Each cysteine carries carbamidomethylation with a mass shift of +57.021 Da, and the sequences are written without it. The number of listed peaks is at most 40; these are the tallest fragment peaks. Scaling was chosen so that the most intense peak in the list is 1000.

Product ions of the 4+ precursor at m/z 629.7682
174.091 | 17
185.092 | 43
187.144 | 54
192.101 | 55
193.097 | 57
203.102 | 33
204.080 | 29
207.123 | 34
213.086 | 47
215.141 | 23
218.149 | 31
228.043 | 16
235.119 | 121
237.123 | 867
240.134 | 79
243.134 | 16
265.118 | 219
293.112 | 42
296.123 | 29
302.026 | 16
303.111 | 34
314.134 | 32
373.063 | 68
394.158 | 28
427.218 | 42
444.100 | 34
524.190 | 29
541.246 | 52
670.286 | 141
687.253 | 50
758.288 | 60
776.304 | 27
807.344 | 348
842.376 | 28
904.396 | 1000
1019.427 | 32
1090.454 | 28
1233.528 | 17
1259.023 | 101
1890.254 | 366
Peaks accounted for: -
Candidate: none found

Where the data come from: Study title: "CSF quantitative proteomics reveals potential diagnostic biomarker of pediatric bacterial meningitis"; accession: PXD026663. Sample from Homo sapiens. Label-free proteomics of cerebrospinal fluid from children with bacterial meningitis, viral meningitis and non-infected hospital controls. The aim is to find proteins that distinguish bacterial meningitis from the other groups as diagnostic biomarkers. The sample: material: cerebrospinal fluid. Cleaved with trypsin. Instrument = Q Exactive. These are deconvoluted peaks, so an ion of higher charge, the precursor included, can appear at its 1+ m/z.